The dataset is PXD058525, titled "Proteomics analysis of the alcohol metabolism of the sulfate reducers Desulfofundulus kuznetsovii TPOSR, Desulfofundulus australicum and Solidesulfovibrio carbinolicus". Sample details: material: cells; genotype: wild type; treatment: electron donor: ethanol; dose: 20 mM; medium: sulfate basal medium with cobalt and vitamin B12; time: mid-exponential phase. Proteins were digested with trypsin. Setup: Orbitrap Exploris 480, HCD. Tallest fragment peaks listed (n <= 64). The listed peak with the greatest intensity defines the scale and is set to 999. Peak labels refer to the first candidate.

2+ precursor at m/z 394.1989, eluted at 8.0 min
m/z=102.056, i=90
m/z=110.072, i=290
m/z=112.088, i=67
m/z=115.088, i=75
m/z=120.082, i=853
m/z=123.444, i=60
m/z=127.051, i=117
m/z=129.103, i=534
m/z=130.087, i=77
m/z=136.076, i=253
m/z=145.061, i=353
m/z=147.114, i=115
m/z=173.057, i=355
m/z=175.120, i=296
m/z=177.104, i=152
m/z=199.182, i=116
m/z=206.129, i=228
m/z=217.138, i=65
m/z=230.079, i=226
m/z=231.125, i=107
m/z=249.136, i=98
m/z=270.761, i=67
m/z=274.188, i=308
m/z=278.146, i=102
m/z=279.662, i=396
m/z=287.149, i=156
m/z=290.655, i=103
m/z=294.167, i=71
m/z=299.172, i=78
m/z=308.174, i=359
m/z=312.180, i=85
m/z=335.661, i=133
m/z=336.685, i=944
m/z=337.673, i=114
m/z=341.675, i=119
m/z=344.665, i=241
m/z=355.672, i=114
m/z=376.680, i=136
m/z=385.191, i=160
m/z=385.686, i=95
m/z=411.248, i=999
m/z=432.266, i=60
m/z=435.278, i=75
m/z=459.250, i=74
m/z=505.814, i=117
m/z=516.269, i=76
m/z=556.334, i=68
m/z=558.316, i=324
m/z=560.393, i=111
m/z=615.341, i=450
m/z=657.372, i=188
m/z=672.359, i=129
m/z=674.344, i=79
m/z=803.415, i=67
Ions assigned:
y2 +RV: 274.188
y3 +H: 411.248
y4 +F: 558.316
y4^2: 279.662
y5 +G: 615.341
y5^2: 308.174
y6 +G: 672.359
y6^2: 336.685
b2 +DG: 173.057
b3 +G: 230.079
b6^2 +FHR: 335.661
a2: 145.061
parent-H2O^2: 385.191
parent-NH3^2: 385.686
int(HR): 294.167
immonium H: 110.072
immonium R-NH3: 112.088
immonium F: 120.082
First choice: DGGFHRV (99%)
Monoisotopic mass: 786.3773 Da
Mass error: +7.6 ppm
Explained intensity: 59%
Cleavages seen: 6 of 6
Protein: Hsp20/alpha crystallin family protein (C3Y92_06030, A0A4V0YQM5)
Precursor neutral mass: 786.383 Da
Cleavage: one end was not made by the enzyme
Residues the ladder does not order: none